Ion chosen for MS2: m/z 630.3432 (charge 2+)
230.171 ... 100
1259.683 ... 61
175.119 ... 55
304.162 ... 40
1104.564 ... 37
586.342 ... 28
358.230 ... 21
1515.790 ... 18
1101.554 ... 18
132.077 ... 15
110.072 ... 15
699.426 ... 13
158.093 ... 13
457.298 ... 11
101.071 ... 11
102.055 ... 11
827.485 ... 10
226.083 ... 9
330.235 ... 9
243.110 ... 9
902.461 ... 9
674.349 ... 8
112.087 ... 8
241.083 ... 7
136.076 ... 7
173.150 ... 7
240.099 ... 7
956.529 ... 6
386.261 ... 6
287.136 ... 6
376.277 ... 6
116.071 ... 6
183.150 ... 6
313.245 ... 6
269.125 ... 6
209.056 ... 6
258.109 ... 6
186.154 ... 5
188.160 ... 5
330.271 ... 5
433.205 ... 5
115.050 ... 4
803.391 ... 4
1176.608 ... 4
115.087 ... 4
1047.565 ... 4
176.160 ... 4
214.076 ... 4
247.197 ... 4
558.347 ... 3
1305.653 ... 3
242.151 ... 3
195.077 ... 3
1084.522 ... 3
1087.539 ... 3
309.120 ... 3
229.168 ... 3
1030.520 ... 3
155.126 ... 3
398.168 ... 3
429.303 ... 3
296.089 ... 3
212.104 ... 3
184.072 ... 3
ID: [TMT6plex]-QVELQEER - 99%
Modified residues: a TMT 6/10/11-plex tag on the N-terminus
Calculated mass: 1258.6720 Da
Error: -0.1 ppm
Bonds covered: 7 of 7
Organism: Homo sapiens
Neutral mass: 1258.672 Da
Order not fixed by the main ion series: none
Fragment ions:
230.171 ... 100 [tag ion]
1259.683 ... 61 [precursor]
175.119 ... 55 [y_1]
304.162 ... 40 [y_2]
1104.564 ... 37 [none]
586.342 ... 28 [b_3]
358.230 ... 21 [b_1]
1515.790 ... 18 [none]
1101.554 ... 18 [none]
132.077 ... 15 [none]
110.072 ... 15 [none]
699.426 ... 13 [b_4]
158.093 ... 13 [y_1-NH3]
457.298 ... 11 [b_2]
101.071 ... 11 [Imm-Q]
102.055 ... 11 [Imm-E]
827.485 ... 10 [b_5]
226.083 ... 9 [none]
330.235 ... 9 [a_1]
243.110 ... 9 [none]
902.461 ... 9 [y_7]
674.349 ... 8 [y_5]
112.087 ... 8 [Imm-R-NH3]
241.083 ... 7 [none]
136.076 ... 7 [none]
173.150 ... 7 [none]
240.099 ... 7 [none]
956.529 ... 6 [b_6]
386.261 ... 6 [none]
287.136 ... 6 [y_2-NH3]
376.277 ... 6 [none]
116.071 ... 6 [none]
183.150 ... 6 [none]
313.245 ... 6 [none]
269.125 ... 6 [none]
209.056 ... 6 [none]
258.109 ... 6 [none]
186.154 ... 5 [none]
188.160 ... 5 [none]
330.271 ... 5 [none]
433.205 ... 5 [y_3]
115.050 ... 4 [none]
803.391 ... 4 [y_6]
1176.608 ... 4 [none]
115.087 ... 4 [none]
1047.565 ... 4 [none]
176.160 ... 4 [none]
214.076 ... 4 [none]
247.197 ... 4 [none]
558.347 ... 3 [a_3]
1305.653 ... 3 [none]
242.151 ... 3 [none]
195.077 ... 3 [none]
1084.522 ... 3 [none]
1087.539 ... 3 [none]
309.120 ... 3 [none]
229.168 ... 3 [none]
1030.520 ... 3 [none]
155.126 ... 3 [none]
398.168 ... 3 [none]
429.303 ... 3 [a_2]
296.089 ... 3 [none]
212.104 ... 3 [none]
184.072 ... 3 [none]

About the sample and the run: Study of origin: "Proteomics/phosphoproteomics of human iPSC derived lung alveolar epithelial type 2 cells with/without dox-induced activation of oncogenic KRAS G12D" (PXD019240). In terms of species, the sample is from Homo sapiens. Conditions of this sample: strain: iPSC line with NKX2-1 GFP and SFTPC tdTomato reporters; material: iPSC-derived alveolar epithelial type 2 cells; genotype: doxycycline-inducible KRAS G12D in AAVS1; extract: whole proteome; tmt mix: doxycycline vs vehicle. Digestion was done with trypsin. Measured on Q Exactive HF-X. Multiply charged fragments may be listed at their singly charged m/z, since the data were charge-deconvoluted.